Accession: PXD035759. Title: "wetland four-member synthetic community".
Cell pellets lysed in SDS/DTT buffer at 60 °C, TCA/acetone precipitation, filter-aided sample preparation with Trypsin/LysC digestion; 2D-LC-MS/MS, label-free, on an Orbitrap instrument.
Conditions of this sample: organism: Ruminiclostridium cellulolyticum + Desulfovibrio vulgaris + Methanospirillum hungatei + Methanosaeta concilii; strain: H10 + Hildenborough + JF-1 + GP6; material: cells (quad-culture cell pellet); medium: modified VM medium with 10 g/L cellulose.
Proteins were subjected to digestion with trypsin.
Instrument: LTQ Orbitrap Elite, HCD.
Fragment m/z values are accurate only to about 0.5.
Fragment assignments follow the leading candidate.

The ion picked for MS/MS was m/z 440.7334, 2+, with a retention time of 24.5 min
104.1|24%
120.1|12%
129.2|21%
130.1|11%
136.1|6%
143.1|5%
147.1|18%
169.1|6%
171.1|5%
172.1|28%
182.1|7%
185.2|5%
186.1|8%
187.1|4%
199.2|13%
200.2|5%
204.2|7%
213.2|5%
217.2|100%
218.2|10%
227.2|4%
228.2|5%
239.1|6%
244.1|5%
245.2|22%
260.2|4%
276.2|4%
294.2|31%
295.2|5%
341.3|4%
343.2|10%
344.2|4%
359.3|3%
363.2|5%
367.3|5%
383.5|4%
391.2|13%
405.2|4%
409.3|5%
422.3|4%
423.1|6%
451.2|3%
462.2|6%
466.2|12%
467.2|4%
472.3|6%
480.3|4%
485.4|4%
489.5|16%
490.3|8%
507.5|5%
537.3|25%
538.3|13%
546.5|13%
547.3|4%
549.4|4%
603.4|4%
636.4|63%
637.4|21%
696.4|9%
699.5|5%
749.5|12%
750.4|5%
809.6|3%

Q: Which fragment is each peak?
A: {"120.1": "immonium F", "129.2": "y1-H2O", "147.1": "y1", "217.2": "a2", "227.2": "b2-H2O", "245.2": "b2", "276.2": "y2-H2O", "294.2": "y2", "391.2": "y3-H2O", "409.3": "y3", "466.2": "y4", "467.2": "y4 isotope", "472.3": "b5", "537.3": "y5", "636.4": "y6", "637.4": "y6 isotope", "749.5": "y7", "750.4": "y7 isotope"}

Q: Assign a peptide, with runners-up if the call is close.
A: MIVAGDFK (confidence 0.99)

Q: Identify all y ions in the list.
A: y1, y2, y3, y4, y5, y6 and y7.

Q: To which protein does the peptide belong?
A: Elongation factor P (efp, B8I3C7, Ruminiclostridium cellulolyticum), residues 1 to 8.